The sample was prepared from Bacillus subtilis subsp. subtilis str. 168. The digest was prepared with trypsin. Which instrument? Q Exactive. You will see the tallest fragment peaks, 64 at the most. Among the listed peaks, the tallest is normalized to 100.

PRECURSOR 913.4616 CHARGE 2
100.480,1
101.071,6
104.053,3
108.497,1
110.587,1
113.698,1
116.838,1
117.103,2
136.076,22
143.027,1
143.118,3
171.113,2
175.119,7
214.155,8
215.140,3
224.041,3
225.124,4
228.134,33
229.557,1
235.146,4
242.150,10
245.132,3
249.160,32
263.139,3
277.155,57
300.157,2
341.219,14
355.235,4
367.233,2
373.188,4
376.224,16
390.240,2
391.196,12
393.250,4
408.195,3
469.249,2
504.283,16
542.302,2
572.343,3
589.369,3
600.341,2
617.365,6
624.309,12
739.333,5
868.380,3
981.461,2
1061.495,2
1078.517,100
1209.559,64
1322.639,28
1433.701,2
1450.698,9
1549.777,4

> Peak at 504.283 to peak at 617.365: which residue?
The step is 113.082; leucine or isoleucine (L/I) has residue mass 113.084 and matches it.

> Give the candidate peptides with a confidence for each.
LYVQIMPLEDANTYR, confident, 99%

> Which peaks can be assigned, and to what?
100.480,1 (?)
101.071,6 (immonium Q)
104.053,3 (immonium M)
108.497,1 (?)
110.587,1 (?)
113.698,1 (?)
116.838,1 (?)
117.103,2 (?)
136.076,22 (immonium Y)
143.027,1 (?)
143.118,3 (?)
171.113,2 (?)
175.119,7 (y1)
214.155,8 (int. QI-CO)
215.140,3 (?)
224.041,3 (?)
225.124,4 (?)
228.134,33 (int. VQ)
229.557,1 (?)
235.146,4 (int. YV-CO)
242.150,10 (int. QI)
245.132,3 (int. IM)
249.160,32 (a2)
263.139,3 (int. YV)
277.155,57 (b2)
300.157,2 (?)
341.219,14 (int. VQI)
355.235,4 (?)
367.233,2 (?)
373.188,4 (int. QIM)
376.224,16 (b3)
390.240,2 (?)
391.196,12 (int. YVQ)
393.250,4 (?)
408.195,3 (?)
469.249,2 (?)
504.283,16 (b4)
542.302,2 (?)
572.343,3 (?)
589.369,3 (a5)
600.341,2 (b5-NH3)
617.365,6 (b5)
624.309,12 (y5)
739.333,5 (y6)
868.380,3 (y7)
981.461,2 (y8)
1061.495,2 (y9-NH3)
1078.517,100 (y9)
1209.559,64 (y10)
1322.639,28 (y11)
1433.701,2 (?)
1450.698,9 (y12)
1549.777,4 (y13)

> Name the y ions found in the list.
y1, y5, y6, y7, y8, y9, y10, y11, y12 and y13.

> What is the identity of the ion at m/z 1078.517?
Peak m/z 1078.517 -> y9: the last 9 residues (PLEDANTYR), charge 1+.